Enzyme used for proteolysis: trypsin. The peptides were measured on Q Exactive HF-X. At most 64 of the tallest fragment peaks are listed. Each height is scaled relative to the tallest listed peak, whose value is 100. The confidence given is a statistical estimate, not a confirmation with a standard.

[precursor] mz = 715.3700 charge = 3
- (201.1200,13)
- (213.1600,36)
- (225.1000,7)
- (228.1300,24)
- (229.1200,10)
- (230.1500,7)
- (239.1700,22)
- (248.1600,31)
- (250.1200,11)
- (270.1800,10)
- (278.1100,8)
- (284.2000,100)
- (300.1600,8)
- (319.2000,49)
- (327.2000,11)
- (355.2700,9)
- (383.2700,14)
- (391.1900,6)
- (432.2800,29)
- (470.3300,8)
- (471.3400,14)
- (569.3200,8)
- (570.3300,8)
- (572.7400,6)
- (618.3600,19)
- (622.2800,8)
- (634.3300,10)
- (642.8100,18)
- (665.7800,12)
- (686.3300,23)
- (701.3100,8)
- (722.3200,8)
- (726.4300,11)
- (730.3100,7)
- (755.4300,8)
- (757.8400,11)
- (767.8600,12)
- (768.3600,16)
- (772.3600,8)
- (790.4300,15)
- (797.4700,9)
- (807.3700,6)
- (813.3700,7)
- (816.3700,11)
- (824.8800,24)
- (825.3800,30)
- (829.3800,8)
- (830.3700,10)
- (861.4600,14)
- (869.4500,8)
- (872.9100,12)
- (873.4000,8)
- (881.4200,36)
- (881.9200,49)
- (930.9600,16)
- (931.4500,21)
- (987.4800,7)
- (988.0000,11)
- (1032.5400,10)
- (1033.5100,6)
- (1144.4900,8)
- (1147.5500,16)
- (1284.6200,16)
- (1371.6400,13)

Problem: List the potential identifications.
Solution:
  GLLVLNYSHDYNHWLATK, secure

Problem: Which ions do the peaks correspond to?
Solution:
248.1600	y2
319.2000	y3
432.2800	y4
618.3600	y5
755.4300	y6
869.4500	y7
1032.5400	y8
1147.5500	y9
1284.6200	y10
642.8100	y10++
1371.6400	y11
686.3300	y11++
767.8600	y12++
824.8800	y13++
881.4200	y14++
930.9600	y15++
987.4800	y16++
284.2000	b3
383.2700	b4
230.1500	y2-H2O
816.3700	y13-NH3++
872.9100	y14-NH3++
355.2700	a4
213.1600	int. LV
225.1000	int. SH
768.3600	y12++ iso1
825.3800	y13++ iso1
881.9200	y14++ iso1